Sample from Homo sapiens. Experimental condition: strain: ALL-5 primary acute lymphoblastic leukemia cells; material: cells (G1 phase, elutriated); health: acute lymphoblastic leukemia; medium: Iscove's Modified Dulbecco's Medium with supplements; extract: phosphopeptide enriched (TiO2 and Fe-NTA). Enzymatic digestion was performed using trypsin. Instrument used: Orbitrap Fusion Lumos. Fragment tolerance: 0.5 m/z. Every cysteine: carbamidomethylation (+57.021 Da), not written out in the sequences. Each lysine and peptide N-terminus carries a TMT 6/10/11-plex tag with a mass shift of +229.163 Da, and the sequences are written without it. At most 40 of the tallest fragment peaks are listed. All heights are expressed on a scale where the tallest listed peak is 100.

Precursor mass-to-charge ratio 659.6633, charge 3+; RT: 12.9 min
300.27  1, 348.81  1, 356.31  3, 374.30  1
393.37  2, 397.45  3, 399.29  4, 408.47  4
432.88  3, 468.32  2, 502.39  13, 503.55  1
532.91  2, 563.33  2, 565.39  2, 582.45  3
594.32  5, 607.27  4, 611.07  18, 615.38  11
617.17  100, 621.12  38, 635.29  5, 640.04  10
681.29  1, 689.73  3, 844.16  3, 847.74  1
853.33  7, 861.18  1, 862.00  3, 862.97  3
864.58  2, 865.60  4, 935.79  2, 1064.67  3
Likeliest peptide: GSQPPPAAESQSS(+79.97)LRR
Posterior probability: 0.45
Other possibilities: GSQPPPAAESQS(+79.97)SLRR (prob. 0.30); GSQPPPAAES(+79.97)QSSLRR (prob. 0.20)
Positional isomers that this scan does not fully resolve.
Protein: Band 4.1-like protein 2 (EPB41L2, O43491)
Residues: 46-61
Species: Homo sapiens
Neutral mass: 1975.968 Da
Peak annotations (top candidate):
356.31 b2-H2O
408.47 y7-H3PO4²⁺
502.39 b3
503.55 b3 M+1
582.45 b4-NH3
594.32 y4-NH3
611.07 y4
640.04 b11²⁺
853.33 b15-H3PO4²⁺
864.58 b7
1064.67 b9